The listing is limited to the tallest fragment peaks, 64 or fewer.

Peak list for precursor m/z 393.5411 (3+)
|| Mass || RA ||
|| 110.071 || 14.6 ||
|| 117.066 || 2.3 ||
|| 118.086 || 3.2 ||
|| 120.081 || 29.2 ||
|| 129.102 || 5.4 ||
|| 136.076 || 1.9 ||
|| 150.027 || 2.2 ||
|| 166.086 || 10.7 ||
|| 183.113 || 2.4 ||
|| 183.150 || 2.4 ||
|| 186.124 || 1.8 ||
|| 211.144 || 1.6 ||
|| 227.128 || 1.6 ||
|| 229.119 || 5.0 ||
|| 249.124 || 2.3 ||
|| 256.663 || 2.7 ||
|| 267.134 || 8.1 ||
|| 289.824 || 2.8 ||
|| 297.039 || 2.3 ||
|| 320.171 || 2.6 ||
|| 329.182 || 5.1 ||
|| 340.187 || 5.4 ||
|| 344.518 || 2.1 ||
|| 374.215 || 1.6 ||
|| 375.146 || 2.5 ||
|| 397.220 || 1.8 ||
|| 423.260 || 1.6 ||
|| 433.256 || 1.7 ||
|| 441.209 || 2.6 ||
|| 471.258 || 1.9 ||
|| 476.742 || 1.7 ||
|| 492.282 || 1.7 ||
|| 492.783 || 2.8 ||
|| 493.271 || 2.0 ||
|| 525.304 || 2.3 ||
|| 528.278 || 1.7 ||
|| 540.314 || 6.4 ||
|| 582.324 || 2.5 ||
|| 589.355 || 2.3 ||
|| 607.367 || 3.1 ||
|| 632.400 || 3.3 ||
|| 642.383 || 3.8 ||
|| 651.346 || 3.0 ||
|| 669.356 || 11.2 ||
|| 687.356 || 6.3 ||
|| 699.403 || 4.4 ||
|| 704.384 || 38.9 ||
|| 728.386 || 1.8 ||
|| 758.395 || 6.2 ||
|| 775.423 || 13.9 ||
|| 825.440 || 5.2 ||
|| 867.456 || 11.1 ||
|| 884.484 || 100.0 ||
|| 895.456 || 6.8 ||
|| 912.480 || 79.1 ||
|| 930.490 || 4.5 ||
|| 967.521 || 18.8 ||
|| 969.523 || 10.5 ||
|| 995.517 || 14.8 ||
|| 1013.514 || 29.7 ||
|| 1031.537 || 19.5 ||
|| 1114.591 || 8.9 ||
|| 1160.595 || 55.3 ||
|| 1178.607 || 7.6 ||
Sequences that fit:
1) RYIRDAHTF, probability 99%
Monoisotopic mass: 1177.5992 Da
Precursor error: +1.9 ppm
Share of listed intensity explained: 56%
Bonds covered: 7 of 8
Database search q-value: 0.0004
From protein: Rho GTPase-activating protein 35 (ARHGAP35, Q9NRY4)
Location: 208-216
Observed mass: 1177.601 Da
Peak annotations: 110.071 -> immonium H | 120.081 -> immonium F | 136.076 -> immonium Y | 166.086 -> y1 | 249.124 -> y2-H2O | 267.134 -> y2 | 320.171 -> b2 | 433.256 -> b3 | 589.355 -> b4 | 687.356 -> b5-NH3 | 704.384 -> b5 | 758.395 -> b6-NH3 | 775.423 -> b6 | 884.484 -> a7 | 895.456 -> b7-NH3 | 912.480 -> b7 | 995.517 -> b8-H2O | 1178.607 -> precursor

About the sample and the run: The sample is from Homo sapiens. Sample details: material: primary tumor tissue (colon); clinical group: mucinous adenocarcinoma; extract: HLA class I peptides (W6/32 immunoprecipitation). Protease: none. Acquired on Orbitrap Ascend.